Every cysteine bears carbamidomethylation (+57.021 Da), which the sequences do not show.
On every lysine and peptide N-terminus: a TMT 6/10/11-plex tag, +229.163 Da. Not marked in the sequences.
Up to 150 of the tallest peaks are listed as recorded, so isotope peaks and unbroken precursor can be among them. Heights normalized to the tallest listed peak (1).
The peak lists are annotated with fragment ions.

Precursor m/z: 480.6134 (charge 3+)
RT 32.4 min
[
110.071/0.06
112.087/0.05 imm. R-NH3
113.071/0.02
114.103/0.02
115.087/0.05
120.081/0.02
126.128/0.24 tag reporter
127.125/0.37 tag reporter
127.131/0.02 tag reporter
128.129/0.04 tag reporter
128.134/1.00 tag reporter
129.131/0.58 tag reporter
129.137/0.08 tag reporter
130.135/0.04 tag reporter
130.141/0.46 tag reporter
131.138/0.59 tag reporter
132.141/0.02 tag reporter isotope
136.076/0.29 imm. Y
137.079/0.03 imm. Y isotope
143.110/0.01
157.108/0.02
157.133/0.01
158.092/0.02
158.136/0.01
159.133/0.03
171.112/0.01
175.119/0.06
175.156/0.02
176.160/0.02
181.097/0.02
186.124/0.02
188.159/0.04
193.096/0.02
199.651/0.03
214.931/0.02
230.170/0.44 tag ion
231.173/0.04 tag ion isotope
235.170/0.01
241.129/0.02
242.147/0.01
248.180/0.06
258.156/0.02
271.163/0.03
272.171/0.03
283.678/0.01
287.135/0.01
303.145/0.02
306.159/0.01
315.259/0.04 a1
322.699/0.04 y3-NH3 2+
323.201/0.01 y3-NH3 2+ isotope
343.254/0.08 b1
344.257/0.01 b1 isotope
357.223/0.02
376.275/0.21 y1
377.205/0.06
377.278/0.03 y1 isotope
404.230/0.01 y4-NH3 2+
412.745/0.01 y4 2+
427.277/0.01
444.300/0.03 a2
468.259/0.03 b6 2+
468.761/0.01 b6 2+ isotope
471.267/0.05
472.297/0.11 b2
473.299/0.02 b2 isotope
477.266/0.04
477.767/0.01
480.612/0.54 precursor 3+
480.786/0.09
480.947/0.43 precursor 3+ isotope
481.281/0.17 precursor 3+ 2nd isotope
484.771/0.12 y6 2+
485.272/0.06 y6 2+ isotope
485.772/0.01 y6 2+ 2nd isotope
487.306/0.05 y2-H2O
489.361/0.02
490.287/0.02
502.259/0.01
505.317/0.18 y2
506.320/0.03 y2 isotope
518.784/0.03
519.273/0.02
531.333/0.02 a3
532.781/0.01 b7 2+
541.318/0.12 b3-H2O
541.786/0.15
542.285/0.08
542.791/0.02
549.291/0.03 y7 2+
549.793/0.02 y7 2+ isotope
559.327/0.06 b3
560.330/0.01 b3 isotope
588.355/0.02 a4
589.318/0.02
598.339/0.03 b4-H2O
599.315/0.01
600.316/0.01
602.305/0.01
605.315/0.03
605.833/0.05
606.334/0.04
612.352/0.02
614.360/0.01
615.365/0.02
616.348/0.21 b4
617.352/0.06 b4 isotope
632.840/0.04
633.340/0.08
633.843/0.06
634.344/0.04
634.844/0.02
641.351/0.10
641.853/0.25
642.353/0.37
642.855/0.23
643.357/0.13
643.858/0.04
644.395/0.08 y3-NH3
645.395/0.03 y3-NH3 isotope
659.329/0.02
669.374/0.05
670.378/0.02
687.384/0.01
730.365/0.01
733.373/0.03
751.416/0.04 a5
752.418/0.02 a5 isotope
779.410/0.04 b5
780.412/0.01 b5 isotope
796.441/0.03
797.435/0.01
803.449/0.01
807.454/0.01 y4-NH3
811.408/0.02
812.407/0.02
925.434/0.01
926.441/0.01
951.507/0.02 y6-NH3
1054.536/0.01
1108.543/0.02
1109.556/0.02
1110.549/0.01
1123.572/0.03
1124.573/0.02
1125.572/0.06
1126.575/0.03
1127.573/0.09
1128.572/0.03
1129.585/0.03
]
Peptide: LESGYREK [99%]
Precursor error: -0.1 ppm
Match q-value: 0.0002
Precursor neutral mass: 1438.818 Da
Order taken from the database: none

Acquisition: The protease here was trypsin.